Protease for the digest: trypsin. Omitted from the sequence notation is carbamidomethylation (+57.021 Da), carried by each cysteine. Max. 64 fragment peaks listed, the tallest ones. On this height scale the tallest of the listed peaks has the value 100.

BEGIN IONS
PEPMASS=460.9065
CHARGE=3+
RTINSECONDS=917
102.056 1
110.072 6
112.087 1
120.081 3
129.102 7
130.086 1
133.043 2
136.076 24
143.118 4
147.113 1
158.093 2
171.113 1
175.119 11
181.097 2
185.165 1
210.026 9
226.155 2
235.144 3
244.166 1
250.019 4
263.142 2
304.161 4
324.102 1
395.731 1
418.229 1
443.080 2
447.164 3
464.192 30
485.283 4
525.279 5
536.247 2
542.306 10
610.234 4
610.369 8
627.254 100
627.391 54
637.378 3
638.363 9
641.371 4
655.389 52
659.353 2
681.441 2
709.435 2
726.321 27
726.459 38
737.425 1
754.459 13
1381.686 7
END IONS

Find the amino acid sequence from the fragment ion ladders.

Since the precursor at m/z 460.9065 has charge 3+, its neutral mass is 1379.698 Da.

y ladder, read from the C-terminal end, beginning with water plus a proton (19.018):
y1 175.119: +156.101 = R
y2 304.161: +129.042 = E
y3 464.192: +160.031 = C(+57.02)
y4 627.254: +163.062 = Y
y5 726.321: +99.067 = V
Spacing between the final y ion and MH+: 654.38 = unidentified residues

b ladder, read from the N-terminal end, beginning with a proton (1.007):
b? 485.283: +484.276 = unidentified residues
b? 542.306: +57.023 = G
b? 655.389: +113.083 = L/I
b? 754.459: +99.070 = V

Together the steps give [484.276 Da]GLVYCER, with each open stretch written as its mass. L is written for L/I.

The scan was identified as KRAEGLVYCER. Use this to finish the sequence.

484.276 Da is KRAE, whose residues add up to 484.276.
Whole peptide: calculated 1379.698 Da, measured 1379.698.

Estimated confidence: almost certain, 99%
Explained peaks: [(175.12, "y1+"), (304.16, "y2+"), (464.19, "y3+"), (627.25, "y4+"), (726.32, "y5+"), (485.28, "b4+"), (542.31, "b5+"), (655.39, "b6+"), (754.46, "b7+"), (158.09, "y1-NH3+"), (447.16, "y3-NH3+"), (610.23, "y4-NH3+"), (525.28, "b5-NH3+"), (263.14, "b5-NH3++"), (637.38, "b6-H2O+"), (638.36, "b6-NH3+"), (737.43, "b7-NH3+"), (627.39, "a6+"), (726.46, "a7+"), (143.12, "internal GL-CO"), (171.11, "internal GL"), (324.10, "internal YC"), (102.06, "imm(E)"), (112.09, "imm(R-NH3)"), (133.04, "imm(C(cam))"), (136.08, "imm(Y)")]